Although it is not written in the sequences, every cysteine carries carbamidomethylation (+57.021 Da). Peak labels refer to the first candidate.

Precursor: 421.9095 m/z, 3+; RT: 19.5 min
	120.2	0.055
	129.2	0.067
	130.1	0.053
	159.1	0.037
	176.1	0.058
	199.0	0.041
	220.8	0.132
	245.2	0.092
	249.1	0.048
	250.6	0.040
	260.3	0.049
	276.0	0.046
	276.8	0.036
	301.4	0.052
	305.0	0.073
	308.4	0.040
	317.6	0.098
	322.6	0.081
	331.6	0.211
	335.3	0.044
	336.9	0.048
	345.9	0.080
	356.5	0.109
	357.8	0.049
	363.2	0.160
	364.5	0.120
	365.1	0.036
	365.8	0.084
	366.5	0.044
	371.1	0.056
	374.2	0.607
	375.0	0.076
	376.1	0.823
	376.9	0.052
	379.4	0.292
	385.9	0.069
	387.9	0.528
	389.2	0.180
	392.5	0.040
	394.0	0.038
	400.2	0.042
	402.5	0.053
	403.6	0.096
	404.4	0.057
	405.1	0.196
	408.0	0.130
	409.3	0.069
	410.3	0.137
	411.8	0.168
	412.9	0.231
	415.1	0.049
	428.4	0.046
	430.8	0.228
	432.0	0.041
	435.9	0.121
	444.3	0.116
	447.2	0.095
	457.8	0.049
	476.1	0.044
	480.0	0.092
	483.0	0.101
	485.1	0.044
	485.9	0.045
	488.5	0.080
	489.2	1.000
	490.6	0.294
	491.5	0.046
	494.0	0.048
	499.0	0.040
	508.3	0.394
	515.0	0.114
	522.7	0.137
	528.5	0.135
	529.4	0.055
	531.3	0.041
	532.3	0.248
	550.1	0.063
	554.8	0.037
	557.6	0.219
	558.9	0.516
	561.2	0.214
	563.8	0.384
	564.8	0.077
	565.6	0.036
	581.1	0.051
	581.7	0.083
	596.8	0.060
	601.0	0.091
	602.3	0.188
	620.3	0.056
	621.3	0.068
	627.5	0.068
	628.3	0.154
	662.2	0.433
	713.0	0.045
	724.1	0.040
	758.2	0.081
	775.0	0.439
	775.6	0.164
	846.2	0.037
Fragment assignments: 305.0 -> y3 +SAK, 376.1 -> y4 +A, 489.2 -> y5 +I, 245.2 -> y5^2, 602.3 -> y6 +I, 365.8 -> y7^2 +Q, 508.3 -> y9^2 +RE, 558.9 -> y10^2 +T, 249.1 -> b2 +FT, 405.1 -> b3 +R, 662.2 -> b5 +EQ, 331.6 -> b5^2, 387.9 -> b6^2 +I, 322.6 -> b5-18^2
Rank 1: FTREQIIASAK, probability 99%
Modifications: none
Chemical formula: C56H94N16O17
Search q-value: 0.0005
Protein match: Glutamine synthetase (C8U37_111101, A0A2T5IJL2)
Measured neutral mass: 1262.707 Da
Order taken from the database: S9-K11

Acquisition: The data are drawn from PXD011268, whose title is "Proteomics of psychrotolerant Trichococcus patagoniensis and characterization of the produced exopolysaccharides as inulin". Taxonomy: Trichococcus patagoniensis. Sample conditions: strain: DSM 18806T; material: cells; treatment: growth at 0 °C; extract: French press lysate, in-gel tryptic digest; fraction: gel slice c. Protein digestion was performed with trypsin. Instrument = LTQ Orbitrap; fragmentation = CID. Fragment m/z values are accurate only to about 0.5.